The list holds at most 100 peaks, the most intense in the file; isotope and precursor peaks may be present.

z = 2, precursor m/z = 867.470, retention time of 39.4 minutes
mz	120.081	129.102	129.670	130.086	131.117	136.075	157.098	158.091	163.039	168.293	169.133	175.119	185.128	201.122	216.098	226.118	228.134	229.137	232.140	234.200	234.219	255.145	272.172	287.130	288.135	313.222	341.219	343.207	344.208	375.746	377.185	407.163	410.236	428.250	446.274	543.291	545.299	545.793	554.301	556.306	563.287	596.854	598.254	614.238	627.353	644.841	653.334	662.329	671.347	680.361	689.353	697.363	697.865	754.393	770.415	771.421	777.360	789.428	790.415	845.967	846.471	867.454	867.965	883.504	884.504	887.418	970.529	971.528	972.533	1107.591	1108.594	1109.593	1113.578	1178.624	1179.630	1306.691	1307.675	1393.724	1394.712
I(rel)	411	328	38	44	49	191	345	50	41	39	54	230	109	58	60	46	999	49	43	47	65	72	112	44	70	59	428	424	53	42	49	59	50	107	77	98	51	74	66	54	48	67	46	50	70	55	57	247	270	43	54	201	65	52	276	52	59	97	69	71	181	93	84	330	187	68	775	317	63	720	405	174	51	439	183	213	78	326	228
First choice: [Carbamyl]-LALSQAHSLVQAEAPR
Chance of being right: 0.99
Alternatives: nothing close
Elemental formula: C74H124N24O24; Calculated monoisotopic mass: 1732.9220 Da; Matched intensity: 75%; Cleavages seen: 14 of 15
Assignments: [(175.119, "y1"), (272.172, "y2"), (343.207, "y3"), (543.291, "y5"), (671.347, "y6"), (770.415, "y7"), (883.504, "y8"), (970.529, "y9"), (1107.591, "y10"), (554.301, "y10 2+"), (1178.624, "y11"), (1306.691, "y12"), (1393.724, "y13"), (697.363, "y13 2+"), (789.428, "y15 2+"), (157.098, "b1"), (228.134, "b2"), (341.219, "b3"), (428.250, "b4"), (556.306, "b5"), (627.353, "b6"), (158.091, "y1-NH3"), (255.145, "y2-NH3"), (653.334, "y6-H2O"), (545.299, "y10-H2O 2+"), (545.793, "y10-NH3 2+"), (644.841, "y12-H2O 2+"), (410.236, "b4-H2O"), (129.102, "a1"), (313.222, "a3"), (185.128, "int(AL)"), (201.122, "int(LS)"), (216.098, "int(SQ)"), (229.137, "b2 13C"), (344.208, "y3 13C"), (697.865, "y13 2+ 13C"), (771.421, "y7 13C"), (884.504, "y8 13C"), (971.528, "y9 13C"), (972.533, "y9 13C2"), (1108.594, "y10 13C"), (1109.593, "y10 13C2"), (1179.630, "y11 13C")]

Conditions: Origin (species): Homo sapiens. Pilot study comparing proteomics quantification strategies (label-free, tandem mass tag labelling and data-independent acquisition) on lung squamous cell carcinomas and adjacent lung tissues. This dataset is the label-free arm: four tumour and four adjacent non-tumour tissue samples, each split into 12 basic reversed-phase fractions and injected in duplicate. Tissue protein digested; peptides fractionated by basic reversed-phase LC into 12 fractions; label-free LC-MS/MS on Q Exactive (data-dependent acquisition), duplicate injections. Sample conditions: material: lung tissue; clinical group: lung squamous cell carcinoma tumor; method: label-free LC-MS/MS, Q Exactive, basic reversed-phase fractionation; fraction: bRPLC fraction 12. Proteolysis was carried out with trypsin. Dissociation method: HCD.